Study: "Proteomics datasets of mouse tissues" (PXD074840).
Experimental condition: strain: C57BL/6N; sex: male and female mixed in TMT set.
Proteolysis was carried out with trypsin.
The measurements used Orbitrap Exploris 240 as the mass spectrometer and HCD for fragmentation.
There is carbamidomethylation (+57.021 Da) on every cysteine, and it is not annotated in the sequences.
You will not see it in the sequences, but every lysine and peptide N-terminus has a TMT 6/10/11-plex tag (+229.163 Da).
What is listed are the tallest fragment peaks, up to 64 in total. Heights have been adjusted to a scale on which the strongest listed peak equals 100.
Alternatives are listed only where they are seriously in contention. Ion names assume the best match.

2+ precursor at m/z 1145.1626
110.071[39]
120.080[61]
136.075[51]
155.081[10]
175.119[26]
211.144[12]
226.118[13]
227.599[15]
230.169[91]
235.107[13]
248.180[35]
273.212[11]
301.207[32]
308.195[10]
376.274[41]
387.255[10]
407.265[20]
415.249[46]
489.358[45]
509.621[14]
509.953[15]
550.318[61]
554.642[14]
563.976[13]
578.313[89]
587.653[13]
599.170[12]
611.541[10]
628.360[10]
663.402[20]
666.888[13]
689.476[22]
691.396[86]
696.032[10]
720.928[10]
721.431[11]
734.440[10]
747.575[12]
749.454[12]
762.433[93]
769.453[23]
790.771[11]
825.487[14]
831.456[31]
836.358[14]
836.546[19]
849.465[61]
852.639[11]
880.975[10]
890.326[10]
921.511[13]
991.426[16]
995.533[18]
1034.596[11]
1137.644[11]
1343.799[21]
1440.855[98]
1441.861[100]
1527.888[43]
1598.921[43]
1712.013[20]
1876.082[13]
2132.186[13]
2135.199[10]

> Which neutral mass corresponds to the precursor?
Taking the proton mass 1.00728 off the m/z and then multiplying by 2 gives 2288.311 Da.

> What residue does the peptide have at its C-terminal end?
Arginine, symbol R.

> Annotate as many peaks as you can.
imm(Y) 136.08, y(1) 175.12, internal-PL 211.14, intact tag 230.17, internal-AY 235.11, a(1) 273.21, b(1) 301.21, internal-PPL 308.20, a(2) 387.26, internal-PPLV 407.27, b(2) 415.25, a(3) 550.32, b(3) 578.31, y(13)-H2O^2 663.40, b(4) 691.40, y(14)^2 720.93, y(14)^2 iso1 721.43, a(5) 734.44, b(5) 762.43, b(6)-H2O 831.46, b(6) 849.47, y(9) 921.51, y(10) 1034.60, y(13) 1343.80, y(14) 1440.86, y(14) iso1 1441.86, y(15) 1527.89, y(16) 1598.92, y(17) 1712.01

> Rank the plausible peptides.
ANYLASPPLVIAYAIAGTVR (firm)

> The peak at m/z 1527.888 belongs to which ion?
m/z 1527.888, ion y(15), the last 15 residues (SPPLVIAYAIAGTVR), charge 1+.